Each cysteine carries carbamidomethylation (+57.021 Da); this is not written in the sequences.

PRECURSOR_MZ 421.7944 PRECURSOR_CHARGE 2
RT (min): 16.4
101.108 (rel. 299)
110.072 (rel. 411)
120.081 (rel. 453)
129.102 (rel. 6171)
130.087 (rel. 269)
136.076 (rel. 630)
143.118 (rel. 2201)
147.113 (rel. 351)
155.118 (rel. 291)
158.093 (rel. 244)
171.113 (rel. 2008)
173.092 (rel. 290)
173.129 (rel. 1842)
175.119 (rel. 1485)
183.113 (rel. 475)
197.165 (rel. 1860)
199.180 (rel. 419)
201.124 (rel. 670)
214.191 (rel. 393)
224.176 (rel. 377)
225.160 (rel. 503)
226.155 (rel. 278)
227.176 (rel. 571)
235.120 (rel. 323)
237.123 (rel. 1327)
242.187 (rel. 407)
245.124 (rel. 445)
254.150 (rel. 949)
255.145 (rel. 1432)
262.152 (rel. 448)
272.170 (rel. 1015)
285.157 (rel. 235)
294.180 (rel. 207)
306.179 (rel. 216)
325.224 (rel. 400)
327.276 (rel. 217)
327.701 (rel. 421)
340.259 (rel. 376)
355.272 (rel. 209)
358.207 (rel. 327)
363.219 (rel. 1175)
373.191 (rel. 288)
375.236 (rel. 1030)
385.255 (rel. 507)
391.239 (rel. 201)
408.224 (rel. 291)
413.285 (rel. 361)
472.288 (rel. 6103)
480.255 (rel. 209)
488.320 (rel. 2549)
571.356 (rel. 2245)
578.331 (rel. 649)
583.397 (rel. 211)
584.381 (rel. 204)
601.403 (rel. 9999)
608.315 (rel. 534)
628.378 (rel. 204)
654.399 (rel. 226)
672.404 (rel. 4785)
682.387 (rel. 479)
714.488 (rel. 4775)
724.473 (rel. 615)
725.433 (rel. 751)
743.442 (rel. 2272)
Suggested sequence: KILLISR, firm, 99%
Elemental formula: C39H75N11O9
Bond coverage: 6 of 6
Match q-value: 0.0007
Peaks accounted for:
| m/z | ion |
|---|---|
| 101.108 | a1 |
| 158.093 | y1-NH3 |
| 175.119 | y1 |
| 214.191 | a2 |
| 224.176 | b2-H2O |
| 225.160 | b2-NH3 |
| 242.187 | b2 |
| 245.124 | y2-NH3 |
| 262.152 | y2 |
| 327.276 | a3 |
| 340.259 | ILL internal |
| 355.272 | b3 |
| 358.207 | y3-NH3 |
| 375.236 | y3 |
| 413.285 | precursor-NH3²⁺ |
| 488.320 | y4 |
| 583.397 | y5-H2O |
| 584.381 | y5-NH3 |
| 601.403 | y5 |
| 714.488 | y6 |

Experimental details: The sample was sourced from Vibrio cholerae O1 biovar El Tor str. N16961. Sample details: strain: N16961; material: membrane fraction; fraction: gel band 10. Proteins were digested with trypsin. The measurements were made on Orbitrap Fusion Lumos.